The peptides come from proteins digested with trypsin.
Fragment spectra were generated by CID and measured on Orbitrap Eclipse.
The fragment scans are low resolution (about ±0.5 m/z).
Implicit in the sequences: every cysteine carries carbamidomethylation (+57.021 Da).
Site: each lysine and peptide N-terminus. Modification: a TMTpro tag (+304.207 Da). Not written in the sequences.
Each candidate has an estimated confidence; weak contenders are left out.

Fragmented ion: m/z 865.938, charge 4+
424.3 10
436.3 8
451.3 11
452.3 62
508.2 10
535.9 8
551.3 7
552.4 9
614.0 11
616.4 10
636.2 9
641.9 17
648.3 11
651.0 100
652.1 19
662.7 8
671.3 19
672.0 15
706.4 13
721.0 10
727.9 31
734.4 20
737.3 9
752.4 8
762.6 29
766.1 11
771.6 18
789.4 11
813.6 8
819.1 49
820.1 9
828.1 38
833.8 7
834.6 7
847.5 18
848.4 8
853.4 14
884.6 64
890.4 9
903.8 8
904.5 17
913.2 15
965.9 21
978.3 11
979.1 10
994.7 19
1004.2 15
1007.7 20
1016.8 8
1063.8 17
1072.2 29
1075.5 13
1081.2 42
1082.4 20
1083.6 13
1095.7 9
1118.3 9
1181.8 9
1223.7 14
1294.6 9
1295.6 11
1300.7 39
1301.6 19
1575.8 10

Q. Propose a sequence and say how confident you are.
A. LSGVQDGHQDISLLYTEPGAGQTHTAASFR, probability 99%

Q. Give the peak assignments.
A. y5 at 551.3 | b9^2 at 614.0 | y13^2 at 651.0 | b10^2 at 671.3 | b11^2 at 727.9 | y15^2 at 766.1 | b12^2 or b5-H2O at 771.6 | y7 or b5 at 789.4 | b13^2 at 828.1 | y16^2 at 847.5 | y24^3 at 853.4 | b14^2 at 884.6 | y8 at 890.4 | y17^2 at 903.8 | b6 at 904.5 | b15^2 at 965.9 | y19^2 at 1004.2 | b16-H2O^2 at 1007.7 | b16^2 at 1016.8 | b17-H2O^2 at 1072.2 | y10 at 1075.5 | b17^2 at 1081.2 | y21^2 at 1118.3 | y13 at 1300.7 | y13+i at 1301.6

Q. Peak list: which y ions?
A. y5, y8, y10, y13, y15, y16, y17, y19, y21 and y24.

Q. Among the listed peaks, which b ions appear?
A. b6, b9, b10, b11, b13, b14, b15, b16 and b17.

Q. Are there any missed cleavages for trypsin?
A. No, none.